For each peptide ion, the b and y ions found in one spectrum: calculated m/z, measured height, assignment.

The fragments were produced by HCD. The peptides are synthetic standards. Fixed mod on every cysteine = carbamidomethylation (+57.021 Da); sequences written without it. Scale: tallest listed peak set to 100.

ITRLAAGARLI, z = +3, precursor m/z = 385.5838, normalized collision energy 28
132.1019	1	y1
186.1237	1	b3^2
215.1390	1	b2
236.6657	1	y4^2
242.6657	1	b4^2
245.1860	1	y2
265.1765	1	y5^2
278.1843	1	b5^2
300.6950	1	y6^2
313.7029	1	b6^2
371.2401	3	b3
401.2871	2	y3
455.7827	2	b9^2
470.8062	8	y9^2
472.3242	3	y4
484.3242	2	b4
512.3247	2	b10^2
521.3300	100	y10^2
529.3456	20	y5
555.3613	7	b5
600.3828	10	y6
626.3984	1	b6
671.4199	2	y7
683.4199	1	b7
784.5040	2	y8

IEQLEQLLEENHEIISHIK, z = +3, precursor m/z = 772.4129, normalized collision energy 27
147.1128	9	y1
243.1339	59	b2
260.1969	6	y2
371.1925	69	b3
397.2558	4	y3
484.2766	24	b4
484.2878	24	y4
488.7823	3	y8^2
545.8038	5	y9^2
597.3719	8	y5
610.3251	8	y10^2
613.3192	8	b5
674.8464	33	y11^2
710.4559	5	y6
731.3884	52	y12^2
741.3777	7	b6
787.9305	39	y13^2
839.4985	7	y7
851.9598	42	y14^2
854.4618	7	b7
916.4755	100	b15^2
916.4811	100	y15^2
973.0231	88	y16^2
1037.0524	82	y17^2
1085.0630	5	b18^2
1090.6003	6	y9
1101.5737	31	y18^2
1219.6429	6	y10
1348.6855	7	y11
1461.7697	3	y12

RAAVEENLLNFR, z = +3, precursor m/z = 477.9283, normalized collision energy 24
175.1190	12	y1
264.1505	3	b5^2
299.1826	5	b3
322.1874	8	y2
328.6718	4	b6^2
385.6932	4	b7^2
398.2510	24	b4
436.2303	73	y3
442.2352	5	b8^2
527.2936	32	b5
549.3143	100	y4
656.3362	23	b6
662.3984	16	y5
770.3792	60	b7
776.4413	15	y6
883.4632	17	b8

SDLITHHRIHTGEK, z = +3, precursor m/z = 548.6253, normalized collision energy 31
147.1128	10	y1
203.0663	22	b2
276.1554	1	y2
286.1454	1	y5^2
316.1503	30	b3
333.1768	5	y3
420.7379	5	y7^2
429.2344	3	b4
434.2245	9	y4
480.7541	4	b8^2
489.2674	22	y8^2
530.2820	3	b5
537.2961	2	b9^2
557.7969	30	y9^2
571.2834	4	y5
605.8256	3	b10^2
608.3207	100	y10^2
656.3495	9	b11^2
664.8627	79	y11^2
667.3409	2	b6
684.3675	3	y6
684.8602	3	b12^2
721.4048	55	y12^2
749.3815	18	b13^2
778.9182	16	y13^2
804.3999	1	b7
840.4686	4	y7
960.5010	1	b8
977.5275	7	y8
1073.5851	1	b9

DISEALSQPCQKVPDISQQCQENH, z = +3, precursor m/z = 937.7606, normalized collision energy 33
156.0768	90	y1
229.1183	80	b2
270.1197	28	y2
316.1503	35	b3
399.1623	20	y3
445.1929	28	b4
516.2300	100	b5
629.3141	34	b6
678.2859	27	y11^2
687.2515	40	y5
716.3461	12	b7
815.3101	13	y6
844.4047	11	b8
984.4385	52	y16^2
1030.4006	43	y8
1091.9839	16	y18^2
1143.4847	19	y9
1355.5645	88	y11
1456.7101	9	b13

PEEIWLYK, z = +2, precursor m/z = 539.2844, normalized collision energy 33
147.1128	95	y1
227.1026	96	b2
310.1761	100	y2
356.1452	79	b3
423.2602	38	y3
469.2293	38	b4
609.3395	42	y4
655.3086	32	b5
722.4236	26	y5
768.3926	20	b6
851.4662	74	y6
931.4560	3	b7
980.5088	79	y7

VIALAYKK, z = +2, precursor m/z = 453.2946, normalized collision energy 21
147.1128	4	y1
213.1598	38	b2
275.2078	1	y2
284.1969	10	b3
347.2183	7	y6^2
380.2418	1	b7^2
397.2809	2	b4
403.7604	10	y7^2
438.2711	4	y3
468.3181	2	b5
509.3082	11	y4
622.3923	13	y5
631.3813	2	b6
693.4294	100	y6
759.4763	1	b7
806.5134	7	y7

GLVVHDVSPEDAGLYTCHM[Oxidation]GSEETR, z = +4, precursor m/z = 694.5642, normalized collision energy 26
171.1128	9	b2
276.1666	8	y2
413.1740	7	y7^2
452.7480	7	b9^2
517.2693	8	b10^2
561.7188	11	y9^2
574.7828	24	b11^2
610.3013	15	b12^2
612.2426	30	y10^2
638.8120	15	b13^2
656.9402	66	y17^3
685.9509	8	y18^3
693.7743	69	y11^2
720.4039	23	b7
750.3163	13	y12^2
778.8270	100	y13^2
803.0024	7	y21^3
807.4359	52	b8
814.3456	25	y14^2
825.3407	5	y7
869.0480	11	y23^3
871.8591	60	y15^2
936.3804	16	y16^2
984.9067	11	y17^2
1033.5312	6	b10
1148.5582	8	b11
1276.6168	11	b13

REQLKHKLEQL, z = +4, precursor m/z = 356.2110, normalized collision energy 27
132.1019	60	y1
207.6084	7	b3^2
264.8207	14	b6^3
286.1510	35	b2
307.5190	9	b7^3
345.2137	22	b8^3
388.2279	100	b9^3
396.7274	41	b6^2
414.2096	64	b3
430.9141	98	b10^3
460.7749	15	b7^2
502.2871	9	y4
517.3169	37	b8^2
527.2936	44	b4
581.8382	21	b9^2
655.3886	36	b5
792.4475	5	b6

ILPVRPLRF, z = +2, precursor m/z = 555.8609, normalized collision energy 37
166.0863	24	y1
227.1754	28	b2
344.7163	2	y5^2
394.2505	3	y6^2
442.7769	100	y7^2
473.3214	15	b8^2
499.3189	28	y8^2
532.3242	45	y4
579.3977	7	b5
789.5345	7	b7
884.5465	37	y7

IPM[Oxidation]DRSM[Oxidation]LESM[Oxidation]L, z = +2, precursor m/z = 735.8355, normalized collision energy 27
132.1019	1	y1
211.1441	4	b2
279.1373	20	y2
358.1795	1	b3
366.1693	27	y3
432.1911	2	b7^2
473.2065	2	b4
488.7332	2	b8^2
495.2119	4	y4
553.2545	10	b9^2
596.7704	15	b10^2
608.2960	4	y5
630.7671	2	y10^2
670.2881	42	b11^2
679.2935	100	y11^2
716.3396	2	b6
755.3314	1	y6
842.3634	1	y7
863.3750	9	b7
976.4590	10	b8
998.4645	2	y8
1105.5016	25	b9
1113.4915	3	y9
1192.5337	9	b10
1260.5269	6	y10
1339.5691	1	b11
1357.5796	4	y11

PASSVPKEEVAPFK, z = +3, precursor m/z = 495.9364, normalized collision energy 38
147.1128	42	y1
169.0972	52	b2
256.1292	36	b3
294.1812	31	y2
343.1612	23	b4
391.2340	100	y3
398.7136	1	b8^2
442.2296	14	b5
462.2711	40	y4
474.2635	8	y8^2
512.7691	1	b10^2
522.7899	30	y9^2
539.2824	4	b6
561.3395	13	y5
572.3240	3	y10^2
659.3561	3	y12^2
670.3483	1	b13^2
690.3821	15	y6
694.8746	2	y13^2
796.4199	1	b8
819.4247	31	y7
925.4625	4	b9
947.5197	11	y8
1024.5310	1	b10
1044.5724	32	y9
1095.5681	1	b11
1230.6729	1	y11

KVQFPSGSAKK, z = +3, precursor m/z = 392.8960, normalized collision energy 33
147.1128	25	y1
178.6183	2	b3^2
217.1421	7	y4^2
228.1707	8	b2
245.6528	4	y5^2
275.2078	32	y2
337.6952	23	y7^2
344.1949	6	b6^2
346.2449	17	y3
356.2292	50	b3
433.2769	18	y4
490.2984	62	y5
503.2976	100	b4
515.7877	3	b10^2
524.7929	4	y10^2
577.3304	93	y6
674.3832	37	y7
821.4516	5	y8
902.4730	1	b9